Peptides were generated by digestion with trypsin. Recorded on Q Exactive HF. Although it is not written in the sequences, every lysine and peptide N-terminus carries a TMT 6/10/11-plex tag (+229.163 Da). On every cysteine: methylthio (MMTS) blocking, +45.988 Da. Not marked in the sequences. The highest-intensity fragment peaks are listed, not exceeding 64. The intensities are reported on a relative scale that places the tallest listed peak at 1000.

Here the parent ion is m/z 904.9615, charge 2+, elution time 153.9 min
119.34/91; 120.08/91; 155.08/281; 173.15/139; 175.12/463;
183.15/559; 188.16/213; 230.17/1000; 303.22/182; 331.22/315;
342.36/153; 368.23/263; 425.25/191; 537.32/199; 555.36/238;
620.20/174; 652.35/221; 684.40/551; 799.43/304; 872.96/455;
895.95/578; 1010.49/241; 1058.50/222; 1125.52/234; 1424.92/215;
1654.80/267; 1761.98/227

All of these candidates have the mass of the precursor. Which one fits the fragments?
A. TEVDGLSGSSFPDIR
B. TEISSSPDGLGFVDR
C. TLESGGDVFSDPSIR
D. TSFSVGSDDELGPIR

D.

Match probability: 99%
Matched peaks: y1 175.12, y5 555.36, y6 684.40, y7 799.43, y10 1058.50, b1 331.22, b4 652.35, b8 1010.49, b9 1125.52, y3-NH3 368.23, y4-NH3 425.25, a1 303.22, a3 537.32, precursor-H2O++ 895.95, internal GP 155.08, imm. F 120.08, cleaved tag 230.17